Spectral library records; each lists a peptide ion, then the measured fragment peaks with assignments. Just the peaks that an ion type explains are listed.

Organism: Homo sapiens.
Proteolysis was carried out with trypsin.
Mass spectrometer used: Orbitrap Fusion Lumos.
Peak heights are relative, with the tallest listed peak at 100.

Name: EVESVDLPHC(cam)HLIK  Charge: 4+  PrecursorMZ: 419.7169
* 147.113,30 (y1)
* 159.113,58 (SV-CO internal)
* 187.108,10 (SV internal)
* 199.071,12 (ES-H2O internal)
* 201.123,81 (a2)
* 207.124,4 (PH-CO internal)
* 211.108,15 (b2-H2O)
* 215.103,6 (VD internal)
* 217.082,5 (ES internal)
* 229.118,11 (b2)
* 235.119,15 (PH internal)
* 260.197,17 (y2)
* 298.097,7 (HC(cam) internal)
* 302.134,9 (SVD internal)
* 340.151,4 (b3-H2O)
* 395.151,4 (PHC(cam) internal)
* 404.218,33 (y6++)
* 411.181,5 (C(cam)HL internal)
* 427.183,4 (b4-H2O)
* 452.745,100 (y7++)
* 509.287,10 (y8++)
* 510.340,7 (y4)
* 532.209,9 (PHC(cam)H internal)
* 548.241,5 (HC(cam)HL internal)
* 566.799,28 (y9++)
* 616.333,5 (y10++)
* 645.292,18 (PHC(cam)HL internal)
* 670.369,29 (y5)
* 758.375,18 (PHC(cam)HLI internal)
* 807.428,21 (y6)
* 904.480,38 (y7)
Chance of being right: 0.99

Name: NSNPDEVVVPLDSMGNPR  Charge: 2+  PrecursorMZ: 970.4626
* 175.118,4 (y1)
* 202.082,13 (b2)
* 213.087,8 (PD internal)
* 255.147,3 (y2-NH3)
* 272.172,6 (y2)
* 316.124,5 (b3)
* 342.130,14 (PDE internal)
* 413.201,5 (PLDS internal)
* 441.199,14 (PDEV internal)
* 443.237,4 (y4)
* 540.269,14 (PDEVV internal)
* 640.222,4 (b6-NH3)
* 657.246,4 (b6)
* 661.310,21 (y6)
* 739.293,5 (b7-NH3)
* 756.319,6 (b7)
* 776.331,3 (y7)
* 838.367,6 (b8-NH3)
* 986.476,100 (y9)
* 1085.544,35 (y10)
* 1184.612,34 (y11)
* 1283.682,12 (y12)
* 1284.682,12 (y12 iso1)
* 1412.723,4 (y13)
* 1624.808,18 (y15)
Chance of being right: 0.99